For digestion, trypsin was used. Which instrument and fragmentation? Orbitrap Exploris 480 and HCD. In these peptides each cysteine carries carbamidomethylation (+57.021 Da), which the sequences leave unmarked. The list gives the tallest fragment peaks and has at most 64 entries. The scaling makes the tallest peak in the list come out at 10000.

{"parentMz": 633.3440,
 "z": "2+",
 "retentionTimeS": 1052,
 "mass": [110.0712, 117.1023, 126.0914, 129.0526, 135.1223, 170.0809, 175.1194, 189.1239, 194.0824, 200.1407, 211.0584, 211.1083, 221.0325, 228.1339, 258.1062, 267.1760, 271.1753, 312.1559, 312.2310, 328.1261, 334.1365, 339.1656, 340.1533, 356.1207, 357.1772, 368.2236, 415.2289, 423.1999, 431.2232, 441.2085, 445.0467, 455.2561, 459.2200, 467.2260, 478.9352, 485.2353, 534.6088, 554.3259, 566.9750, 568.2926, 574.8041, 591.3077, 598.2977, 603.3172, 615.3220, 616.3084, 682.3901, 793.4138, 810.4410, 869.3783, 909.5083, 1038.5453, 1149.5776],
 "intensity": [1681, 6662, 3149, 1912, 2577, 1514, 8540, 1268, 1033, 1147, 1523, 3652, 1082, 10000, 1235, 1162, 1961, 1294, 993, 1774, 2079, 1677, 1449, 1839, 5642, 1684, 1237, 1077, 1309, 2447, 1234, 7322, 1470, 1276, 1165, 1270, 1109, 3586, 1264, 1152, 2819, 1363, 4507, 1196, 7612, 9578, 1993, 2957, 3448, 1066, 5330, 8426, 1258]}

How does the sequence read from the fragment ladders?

The precursor at m/z 633.3440 with charge 2+ has a neutral mass of 1264.673 Da.

From the C-terminus, the y series, with water plus one proton (19.018) as its origin:
y 267.1760: +248.1582 = an unassigned stretch
y 368.2236: +101.0476 = T
y 455.2561: +87.0325 = S
y 554.3259: +99.0698 = V
y 810.4410: +256.1151 = possibly Q + Q
y 909.5083: +99.0673 = V
y 1038.5453: +129.0370 = E
Final y -> MH+: 227.14 = a gap consistent with A + R, or L/I + N, or Q + V

b ions, from the N-terminus, starting at a proton (1.007):
b2 228.1339: +227.1266 = a gap consistent with A + R, or L/I + N, or Q + V
b3 357.1772: +129.0433 = E

From these steps alone: [227.1266]EV[256.1151]VST[248.1582].

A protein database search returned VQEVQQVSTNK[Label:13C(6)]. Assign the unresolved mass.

Gap 227.1266 -> VQ (227.127)
Gap 256.1151 -> QQ (256.117)
Gap 248.1582 -> NK[Label:13C(6)] (248.158)
Its calculated mass is 1264.672 Da, and the precursor gives 1264.673.

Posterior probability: 99%
Annotation:
135.12	y1-H2O
200.14	a2
211.11	b2-NH3
228.13	b2
258.11	QE internal
267.18	y2
339.17	b3-H2O
340.15	b3-NH3
357.18	b3
368.22	y3
455.26	y4
485.24	QEVQ internal
554.33	y5
574.80	y10-H2O(2+)
793.41	b7-H2O
810.44	y7
909.51	y8
1038.55	y9
1149.58	y10-NH3